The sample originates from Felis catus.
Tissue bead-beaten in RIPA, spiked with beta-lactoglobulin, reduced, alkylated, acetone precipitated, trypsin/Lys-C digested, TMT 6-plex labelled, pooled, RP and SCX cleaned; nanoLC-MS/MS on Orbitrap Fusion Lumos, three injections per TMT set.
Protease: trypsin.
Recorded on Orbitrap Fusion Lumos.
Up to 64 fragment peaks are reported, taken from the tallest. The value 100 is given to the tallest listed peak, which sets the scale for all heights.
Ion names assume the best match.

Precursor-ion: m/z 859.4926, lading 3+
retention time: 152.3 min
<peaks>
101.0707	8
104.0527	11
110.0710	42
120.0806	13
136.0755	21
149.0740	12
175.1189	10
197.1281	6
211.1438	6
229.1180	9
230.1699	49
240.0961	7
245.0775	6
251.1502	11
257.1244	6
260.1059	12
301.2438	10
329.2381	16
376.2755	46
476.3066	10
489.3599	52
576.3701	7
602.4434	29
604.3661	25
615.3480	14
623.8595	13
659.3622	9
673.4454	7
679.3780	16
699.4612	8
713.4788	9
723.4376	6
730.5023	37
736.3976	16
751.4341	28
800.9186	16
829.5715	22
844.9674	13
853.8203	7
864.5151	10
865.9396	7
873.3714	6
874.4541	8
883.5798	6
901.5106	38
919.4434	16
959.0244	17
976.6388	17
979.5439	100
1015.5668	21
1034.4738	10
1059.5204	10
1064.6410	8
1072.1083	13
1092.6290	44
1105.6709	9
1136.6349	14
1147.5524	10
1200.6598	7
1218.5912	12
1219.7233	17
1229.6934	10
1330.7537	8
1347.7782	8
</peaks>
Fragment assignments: {"979.5439": "b6", "489.3599": "y2", "230.1699": "whole tag", "376.2755": "y1", "1092.6290": "b7", "110.0710": "imm H", "730.5023": "y4", "602.4434": "y3", "751.4341": "b4", "604.3661": "b3", "829.5715": "y5", "976.6388": "y6", "1219.7233": "y8", "800.9186": "b11++", "736.3976": "b10++", "679.3780": "b9++", "329.2381": "b1", "615.3480": "b8++", "120.0806": "imm F", "251.1502": "int(LH)", "864.5151": "b5", "1229.6934": "b8", "301.2438": "a1", "476.3066": "b2", "229.1180": "int(ID)", "713.4788": "y4-NH3", "1064.6410": "a7", "1330.7537": "y9-NH3", "101.0707": "imm Q", "1347.7782": "y9", "874.4541": "b12++", "576.3701": "a3", "853.8203": "prec-NH3+++", "865.9396": "b12-NH3++", "723.4376": "a4"}
Interpretation: (tmt)-VFQFIDLHQNEFVQILK(tmt)
ID confidence: very high, 99%
Could also be: none
Monoisotopic mass: 2575.4568 Da; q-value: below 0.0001; From protein: Peptidase M20 dimerisation domain-containing protein (CNDP1, A0ABI7X591); Species: Felis catus; Neutral mass: 2575.456 Da